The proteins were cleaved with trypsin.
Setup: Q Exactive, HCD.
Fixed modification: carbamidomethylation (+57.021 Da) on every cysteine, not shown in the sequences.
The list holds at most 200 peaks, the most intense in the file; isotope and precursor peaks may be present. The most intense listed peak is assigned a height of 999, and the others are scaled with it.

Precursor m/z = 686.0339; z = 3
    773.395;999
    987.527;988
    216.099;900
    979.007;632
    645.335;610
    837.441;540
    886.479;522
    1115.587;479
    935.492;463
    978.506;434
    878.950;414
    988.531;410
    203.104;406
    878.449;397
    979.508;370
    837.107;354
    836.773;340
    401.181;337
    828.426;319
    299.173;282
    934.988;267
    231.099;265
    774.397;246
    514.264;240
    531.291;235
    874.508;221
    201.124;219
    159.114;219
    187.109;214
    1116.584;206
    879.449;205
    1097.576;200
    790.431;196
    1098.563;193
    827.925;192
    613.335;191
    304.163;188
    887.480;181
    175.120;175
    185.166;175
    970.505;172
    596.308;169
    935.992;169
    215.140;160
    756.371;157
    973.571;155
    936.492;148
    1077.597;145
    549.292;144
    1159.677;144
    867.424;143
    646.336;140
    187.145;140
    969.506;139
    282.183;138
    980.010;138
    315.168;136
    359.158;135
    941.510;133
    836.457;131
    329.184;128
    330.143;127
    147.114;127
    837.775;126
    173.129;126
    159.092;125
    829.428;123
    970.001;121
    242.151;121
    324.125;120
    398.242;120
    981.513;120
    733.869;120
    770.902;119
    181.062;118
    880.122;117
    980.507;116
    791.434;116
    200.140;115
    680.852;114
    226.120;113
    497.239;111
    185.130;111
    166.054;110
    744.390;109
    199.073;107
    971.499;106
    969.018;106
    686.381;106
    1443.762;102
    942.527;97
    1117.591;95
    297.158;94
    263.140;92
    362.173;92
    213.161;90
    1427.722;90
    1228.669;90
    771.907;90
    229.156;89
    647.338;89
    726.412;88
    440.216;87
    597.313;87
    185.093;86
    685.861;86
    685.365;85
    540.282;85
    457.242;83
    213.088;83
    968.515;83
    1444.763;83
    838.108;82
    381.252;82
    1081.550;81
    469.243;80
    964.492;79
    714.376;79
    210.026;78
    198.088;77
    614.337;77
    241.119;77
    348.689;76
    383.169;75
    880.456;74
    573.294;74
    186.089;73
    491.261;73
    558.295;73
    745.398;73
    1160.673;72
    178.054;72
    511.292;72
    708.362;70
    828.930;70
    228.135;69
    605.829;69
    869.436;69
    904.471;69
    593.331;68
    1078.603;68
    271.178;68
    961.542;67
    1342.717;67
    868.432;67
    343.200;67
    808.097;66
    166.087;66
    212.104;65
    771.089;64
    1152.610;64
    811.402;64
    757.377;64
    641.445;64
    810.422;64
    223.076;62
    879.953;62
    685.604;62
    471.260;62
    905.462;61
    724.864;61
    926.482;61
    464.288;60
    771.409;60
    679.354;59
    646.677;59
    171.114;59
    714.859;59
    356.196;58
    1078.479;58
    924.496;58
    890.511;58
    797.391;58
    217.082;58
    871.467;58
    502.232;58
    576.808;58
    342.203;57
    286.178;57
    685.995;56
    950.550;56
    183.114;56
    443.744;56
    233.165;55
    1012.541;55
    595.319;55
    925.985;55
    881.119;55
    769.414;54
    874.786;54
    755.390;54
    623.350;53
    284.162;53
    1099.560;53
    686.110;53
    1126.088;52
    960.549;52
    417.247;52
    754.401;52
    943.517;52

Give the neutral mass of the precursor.
By the relation M = (m/z − 1.00728) × 3, M is 2055.080 Da.

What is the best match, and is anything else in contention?
* SQNALVTNLQTLQNNLER: 99%

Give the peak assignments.
773.395 y6, 987.527 y8, 216.099 b2, 645.335 y5, 886.479 y7, 1115.587 y9, 988.531 y8 isotope, 401.181 b4, 828.426 b8, 299.173 int NAL, 774.397 y6 isotope, 514.264 b5, 531.291 y4, 201.124 int VT, 1116.584 y9 isotope, 1097.576 y9-H2O, 1098.563 y9-NH3, 613.335 b6, 304.163 y2, 887.480 y7 isotope, 175.120 y1, 185.166 int LV-CO, 970.505 y8-NH3, 596.308 b6-NH3, 215.140 int TL, 756.371 y6-NH3, 549.292 y9-H2O 2+, 646.336 y5 isotope, 187.145 int TL-CO, 315.168 int VTN, 941.510 b9, 329.184 int TNL, 330.143 b3, 173.129 int VT-CO, 829.428 b8 isotope, 242.151 int LQ, 398.242 int NALV, 200.140 int NL-CO, 497.239 b5-NH3, 185.130 int AL, 199.073 b2-NH3, 1443.762 y12, 1117.591 y9 2nd isotope, 297.158 int VTN-H2O, 213.161 int LV, 1228.669 y10, 647.338 y5 2nd isotope, 597.313 b6-NH3 isotope, 457.242 int TNLQ, 1444.763 y12 isotope, 714.376 b7, 198.088 b2-H2O, 614.337 y16 3+, 383.169 b4-H2O, 186.089 int NA, 558.295 y9 2+, 228.135 int NL, 605.829 y10-H2O 2+, 1342.717 y11, 343.200 int LQT, 1152.610 b11-H2O, 811.402 b8-NH3, 757.377 y6-NH3 isotope, 810.422 b8-H2O, 471.260 int QTLQ, 356.196 int NLQ, 183.114 int VT-H2O, 443.744 y7 2+, 595.319 b6-H2O, 755.390 y6-H2O, 1099.560 y9-NH3 isotope, 417.247 y3